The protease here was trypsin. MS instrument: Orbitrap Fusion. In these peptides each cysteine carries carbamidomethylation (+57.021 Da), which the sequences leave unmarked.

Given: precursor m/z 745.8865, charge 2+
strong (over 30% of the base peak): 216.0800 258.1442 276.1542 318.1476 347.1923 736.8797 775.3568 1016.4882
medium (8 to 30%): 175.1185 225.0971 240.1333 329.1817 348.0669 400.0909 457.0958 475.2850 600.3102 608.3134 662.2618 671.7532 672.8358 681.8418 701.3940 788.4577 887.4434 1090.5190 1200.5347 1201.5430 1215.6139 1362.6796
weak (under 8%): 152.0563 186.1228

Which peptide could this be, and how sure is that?
KGGTTEEAIEKAEK
P(correct): 99%

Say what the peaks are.
b10 at 1016.4882, p-H2O^2 at 736.8797, y2-H2O at 258.1442, y3 at 347.1923, y2 at 276.1542, y13 at 1362.6796, y4 at 475.2850, b9 at 887.4434, b12^2 at 608.3134, b12 at 1215.6139, y13^2 at 681.8418, y7 at 788.4577, b13^2 at 672.8358, y3-H2O at 329.1817, b2 at 186.1228

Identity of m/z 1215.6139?
Peak at m/z 1215.6139, assigned b12: the first 12 residues (KGGTTEEAIEKA), charge 1+.

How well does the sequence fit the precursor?
Computed m/z 745.8885, giving -2.7 ppm error.

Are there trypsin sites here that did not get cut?
Yes, 2: after K1 and K11.